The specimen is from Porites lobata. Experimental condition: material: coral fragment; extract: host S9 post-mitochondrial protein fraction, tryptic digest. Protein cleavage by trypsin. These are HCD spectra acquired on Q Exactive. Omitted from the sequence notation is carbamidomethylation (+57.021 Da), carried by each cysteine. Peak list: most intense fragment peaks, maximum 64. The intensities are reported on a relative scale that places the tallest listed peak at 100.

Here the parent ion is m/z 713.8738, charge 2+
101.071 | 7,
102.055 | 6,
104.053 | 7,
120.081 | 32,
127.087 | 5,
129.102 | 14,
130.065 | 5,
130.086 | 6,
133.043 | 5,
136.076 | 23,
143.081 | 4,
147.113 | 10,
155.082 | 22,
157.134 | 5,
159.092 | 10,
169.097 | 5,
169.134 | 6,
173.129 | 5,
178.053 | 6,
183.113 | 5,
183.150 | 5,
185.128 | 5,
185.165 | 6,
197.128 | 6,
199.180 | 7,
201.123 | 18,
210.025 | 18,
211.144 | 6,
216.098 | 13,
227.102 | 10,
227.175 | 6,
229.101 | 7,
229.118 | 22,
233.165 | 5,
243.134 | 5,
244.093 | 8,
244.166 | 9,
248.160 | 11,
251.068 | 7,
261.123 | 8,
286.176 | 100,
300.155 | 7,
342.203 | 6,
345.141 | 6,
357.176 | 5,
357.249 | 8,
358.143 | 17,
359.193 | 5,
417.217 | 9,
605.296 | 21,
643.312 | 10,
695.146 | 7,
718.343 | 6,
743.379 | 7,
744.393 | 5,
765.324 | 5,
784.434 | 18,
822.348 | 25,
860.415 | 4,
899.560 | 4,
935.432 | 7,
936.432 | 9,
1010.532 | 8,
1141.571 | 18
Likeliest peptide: KVEGWALPEMPGL
Confidence: 60%
Other possibilities: none of these, probability 40%
Precursor neutral mass: 1425.733 Da
Marked peaks:
| m/z | ion |
|---|---|
| 102.055 | E immonium |
| 104.053 | M immonium |
| 159.092 | W immonium |
| 211.144 | b2-NH3+ |
| 286.176 | y3+ |
| 358.143 | PEM internal |
| 417.217 | y4+ |
| 643.312 | y6+ |
| 784.434 | b7+ |
| 1010.532 | b9+ |
| 1141.571 | b10+ |